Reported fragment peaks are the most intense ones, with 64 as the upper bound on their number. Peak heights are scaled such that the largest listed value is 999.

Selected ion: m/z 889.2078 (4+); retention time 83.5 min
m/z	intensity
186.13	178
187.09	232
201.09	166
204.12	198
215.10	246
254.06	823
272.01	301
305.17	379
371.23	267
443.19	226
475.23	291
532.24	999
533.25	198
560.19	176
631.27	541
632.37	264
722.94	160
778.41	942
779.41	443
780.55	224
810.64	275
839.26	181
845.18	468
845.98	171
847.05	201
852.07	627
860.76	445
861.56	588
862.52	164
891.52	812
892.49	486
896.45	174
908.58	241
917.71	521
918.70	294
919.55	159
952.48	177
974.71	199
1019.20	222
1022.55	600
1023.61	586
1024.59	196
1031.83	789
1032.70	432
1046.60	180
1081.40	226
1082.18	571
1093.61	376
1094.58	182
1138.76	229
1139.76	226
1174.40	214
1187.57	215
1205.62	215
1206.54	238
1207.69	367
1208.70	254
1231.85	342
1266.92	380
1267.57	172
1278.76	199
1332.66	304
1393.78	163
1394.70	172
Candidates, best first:
#1 ASIVPSTHHSTSPPGYTILDVDANAMLFVGGLTGK, firm
Mods: none
Backbone bonds with an ion: 17 of 34
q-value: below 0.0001
Species: Homo sapiens
Measured neutral mass: 3552.802 Da
Ion assignments: 186.13 y2-H2O or b4²⁺, 187.09 y2-NH3, 204.12 y2, 272.01 b3, 305.17 y3, 371.23 b4, 475.23 y5, 532.24 y6, 533.25 y6 13C, 631.27 y7, 632.37 y7 13C, 778.41 y8, 779.41 y8 13C, 810.64 b16²⁺, 852.07 b17-H2O²⁺ or y17-H2O²⁺, 860.76 b17²⁺ or y17²⁺, 891.52 y9, 892.49 y9 13C, 908.58 b18-H2O²⁺ or y18-H2O²⁺, 917.71 y18²⁺ or b18²⁺, 1022.55 y10, 1031.83 b20²⁺, 1081.40 b21²⁺, 1093.61 y11, 1094.58 y11 13C, 1138.76 b22²⁺, 1174.40 b23²⁺, 1187.57 b12-H2O, 1205.62 b12, 1207.69 y12, 1208.70 y12 13C, 1266.92 b25²⁺, 1278.76 y13, 1393.78 y14, 1394.70 y14 13C

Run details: The specimen is from Homo sapiens. Proteins were proteolysed with trypsin. Mass spectrometer Orbitrap Fusion Lumos, fragmentation HCD. Low-resolution MS/MS; allow 0.5 m/z on fragment masses.